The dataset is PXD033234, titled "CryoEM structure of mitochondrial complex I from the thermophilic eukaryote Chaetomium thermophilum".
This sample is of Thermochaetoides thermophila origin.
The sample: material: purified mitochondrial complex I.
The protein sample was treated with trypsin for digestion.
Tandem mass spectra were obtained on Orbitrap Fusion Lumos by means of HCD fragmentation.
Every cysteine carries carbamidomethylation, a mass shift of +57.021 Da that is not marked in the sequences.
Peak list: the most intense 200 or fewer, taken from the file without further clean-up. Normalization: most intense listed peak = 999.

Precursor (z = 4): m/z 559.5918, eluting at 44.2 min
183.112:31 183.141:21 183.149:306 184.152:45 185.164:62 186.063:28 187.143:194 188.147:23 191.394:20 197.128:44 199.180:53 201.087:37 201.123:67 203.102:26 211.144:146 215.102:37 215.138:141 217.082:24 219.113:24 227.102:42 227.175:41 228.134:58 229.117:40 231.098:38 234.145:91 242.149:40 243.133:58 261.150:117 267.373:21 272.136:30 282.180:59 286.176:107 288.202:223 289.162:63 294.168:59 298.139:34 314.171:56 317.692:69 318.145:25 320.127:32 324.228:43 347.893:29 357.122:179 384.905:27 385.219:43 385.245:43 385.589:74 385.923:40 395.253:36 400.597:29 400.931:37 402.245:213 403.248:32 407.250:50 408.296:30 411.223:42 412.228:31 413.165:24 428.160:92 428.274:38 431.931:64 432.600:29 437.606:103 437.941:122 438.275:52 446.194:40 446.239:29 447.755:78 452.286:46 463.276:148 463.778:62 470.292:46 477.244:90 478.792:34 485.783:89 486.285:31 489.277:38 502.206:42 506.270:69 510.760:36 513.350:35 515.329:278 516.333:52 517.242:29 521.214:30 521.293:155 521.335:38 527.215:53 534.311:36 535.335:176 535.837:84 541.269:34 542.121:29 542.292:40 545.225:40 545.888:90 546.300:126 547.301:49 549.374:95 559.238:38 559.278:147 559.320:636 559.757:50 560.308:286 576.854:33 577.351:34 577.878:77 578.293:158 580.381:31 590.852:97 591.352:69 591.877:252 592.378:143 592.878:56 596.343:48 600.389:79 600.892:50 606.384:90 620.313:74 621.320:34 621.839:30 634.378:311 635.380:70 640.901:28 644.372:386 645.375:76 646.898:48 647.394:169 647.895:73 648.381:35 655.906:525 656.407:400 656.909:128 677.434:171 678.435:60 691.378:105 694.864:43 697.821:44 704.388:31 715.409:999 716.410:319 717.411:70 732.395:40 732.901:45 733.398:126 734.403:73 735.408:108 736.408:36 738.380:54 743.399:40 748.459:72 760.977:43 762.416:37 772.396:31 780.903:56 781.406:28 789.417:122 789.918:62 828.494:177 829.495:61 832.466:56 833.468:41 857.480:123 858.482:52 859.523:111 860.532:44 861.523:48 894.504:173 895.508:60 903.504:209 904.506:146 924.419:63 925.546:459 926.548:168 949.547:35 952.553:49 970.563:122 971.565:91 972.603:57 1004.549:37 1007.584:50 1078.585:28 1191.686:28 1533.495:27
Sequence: RHINLPKPILQPLAELINR
Confidence: 99%
Modifications: none
Molecular formula: C102H175N31O25
Precursor error: +0.2 ppm
Explained intensity: 52%
Bond coverage: 15 of 18
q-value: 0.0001
Organism: Chaetomium thermophilum
Order not shown by the fragments: R1-H2, P6-K7, N18-R19
Fragment matches: y2 (289.162), y3 (402.245), y4 (515.329), y5 (644.372), y6 (715.409), y7 (828.494), y8 (925.546), y8^2+ (463.276), b2 (294.168), b3 (407.250), b4 (521.293), b4^2+ (261.150), b5 (634.378), b5^2+ (317.692), b7 (859.523), b8^2+ (478.792), b9^2+ (535.335), b10^2+ (591.877), b11^2+ (655.906), b11^3+ (437.606), b13^2+ (760.977), y2-NH3 (272.136), y3-NH3 (385.219), b11-H2O^2+ (646.898), b11-NH3^2+ (647.394), a5 (606.384), int(LP-CO) (183.149), int(IL-CO) (199.180), int(AE) (201.087), int(LP) (211.144), int(EL-CO) (215.138), int(IL) (227.175), int(IN) (228.134), int(LQ) (242.149), int(EL) (243.133), int(PLA) (282.180), int(LAE) (314.171), int(PIL) (324.228), int(PLAE) (411.223), int(PILQ) (452.286), int(PKPIL) (549.374), int(PKPILQ) (677.434), int(LP-CO) isotope (184.152), y3 isotope (403.248), b11^3+ isotope (437.941), b11^3+ 2nd isotope (438.275), y8^2+ isotope (463.778), y4 isotope (516.333), b9^2+ isotope (535.837), b10^2+ isotope (592.378), b10^2+ 2nd isotope (592.878), b5 isotope (635.380), y5 isotope (645.375), b11-NH3^2+ isotope (647.895), b11^2+ isotope (656.407), b11^2+ 2nd isotope (656.909), int(PKPILQ) isotope (678.435), y6 isotope (716.410), y6 2nd isotope (717.411), y7 isotope (829.495), b7 isotope (860.532), y8 isotope (926.548)